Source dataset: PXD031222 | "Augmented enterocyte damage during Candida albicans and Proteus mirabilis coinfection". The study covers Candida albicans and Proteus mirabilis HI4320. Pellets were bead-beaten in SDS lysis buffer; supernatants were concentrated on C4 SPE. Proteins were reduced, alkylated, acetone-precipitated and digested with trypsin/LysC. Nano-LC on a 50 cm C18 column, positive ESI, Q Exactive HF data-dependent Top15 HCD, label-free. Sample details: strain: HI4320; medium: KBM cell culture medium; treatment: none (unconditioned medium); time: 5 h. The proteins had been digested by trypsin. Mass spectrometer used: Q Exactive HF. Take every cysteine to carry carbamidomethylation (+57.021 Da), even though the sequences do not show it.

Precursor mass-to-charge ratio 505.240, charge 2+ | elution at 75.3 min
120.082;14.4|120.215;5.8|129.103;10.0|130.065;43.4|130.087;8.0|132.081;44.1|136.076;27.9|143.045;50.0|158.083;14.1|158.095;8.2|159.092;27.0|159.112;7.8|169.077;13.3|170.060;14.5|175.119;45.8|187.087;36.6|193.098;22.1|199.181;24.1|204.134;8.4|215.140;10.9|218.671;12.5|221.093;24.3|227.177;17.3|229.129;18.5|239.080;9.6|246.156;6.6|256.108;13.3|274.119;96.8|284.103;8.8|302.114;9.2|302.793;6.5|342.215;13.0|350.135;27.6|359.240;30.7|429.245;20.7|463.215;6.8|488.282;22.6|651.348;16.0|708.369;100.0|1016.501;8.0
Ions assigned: 175.12: y1 +R; 246.16: y2 +A; 359.24: y3 +L; 488.28: y4 +E; 651.35: y5 +Y; 708.37: y6 +G; 302.11: b2 +DW; 158.10: y1-NH3; 229.13: y2-NH3; 342.22: y3-NH3; 284.10: b2-H2O; 274.12: a2; 193.10: internal-GY-CO; 221.09: internal-GY; 350.14: internal-GYE; 463.22: internal-GYEL; 136.08: immonium Y; 159.09: immonium W
Possible peptides: {"DWGYELAR": 0.99}
Formula: C46H64N12O14
Calculated monoisotopic mass: 1008.4665 Da
Intensity explained: 57%
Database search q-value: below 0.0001